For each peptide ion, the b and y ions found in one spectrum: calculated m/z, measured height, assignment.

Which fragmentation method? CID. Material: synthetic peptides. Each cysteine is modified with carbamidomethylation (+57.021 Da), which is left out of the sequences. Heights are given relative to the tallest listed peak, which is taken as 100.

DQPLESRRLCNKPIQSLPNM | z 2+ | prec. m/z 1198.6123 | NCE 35
(474.24 2) = y_4
(561.27 5) = y_5
(571.31 2) = y_10(2+)
(797.91 7) = b_13(2+)
(899.47 4) = y_8
(907.48 22) = y_15(2+)
(918.48 15) = b_15(2+)
(962.00 2) = b_16(2+)
(1018.54 4) = b_17(2+)
(1027.56 4) = y_9
(1028.54 4) = y_17(2+)
(1067.07 13) = b_18(2+)
(1077.07 7) = y_18(2+)
(1095.59 4) = b_9
(1124.09 33) = b_19(2+)
(1141.60 100) = y_10
(1369.66 2) = b_11
(1570.82 4) = y_13

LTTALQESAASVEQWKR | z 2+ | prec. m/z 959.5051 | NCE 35
(303.21 5) = y_2
(316.19 1) = b_3
(387.22 9) = b_4
(489.29 12) = y_3
(500.31 8) = b_5
(581.30 6) = y_10(2+)
(617.35 39) = y_4
(628.37 9) = b_6
(645.83 3) = y_11(2+)
(709.85 8) = y_12(2+)
(746.39 55) = y_5
(757.41 13) = b_7
(766.40 32) = y_13(2+)
(801.92 15) = y_14(2+)
(844.44 11) = b_8
(845.46 39) = y_6
(852.44 51) = y_15(2+)
(872.45 3) = b_16(2+)
(902.96 15) = y_16(2+)
(915.48 18) = b_9
(932.49 99) = y_7
(986.52 11) = b_10
(1003.53 86) = y_8
(1073.55 4) = b_11
(1074.57 50) = y_9
(1161.60 100) = y_10
(1172.62 3) = b_12
(1290.64 73) = y_11
(1301.66 4) = b_13
(1418.70 52) = y_12
(1429.72 3) = b_14
(1531.79 13) = y_13
(1615.80 4) = b_15
(1743.89 3) = b_16

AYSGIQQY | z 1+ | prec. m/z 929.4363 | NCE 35
(310.14 5) = y_2
(322.14 1) = b_3
(379.16 3) = b_4
(438.20 24) = y_3
(492.25 24) = b_5
(551.28 2) = y_4
(608.30 7) = y_5
(620.30 52) = b_6
(695.34 54) = y_6
(748.36 100) = b_7
(858.40 2) = y_7

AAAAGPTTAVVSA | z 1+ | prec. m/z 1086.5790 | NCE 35
(540.28 3) = b_7
(641.33 8) = b_8
(712.36 18) = b_9
(745.41 7) = y_8
(802.43 11) = y_9
(811.43 51) = b_10
(873.47 8) = y_10
(910.50 100) = b_11
(944.50 7) = y_11
(997.53 51) = b_12
(1015.54 8) = y_12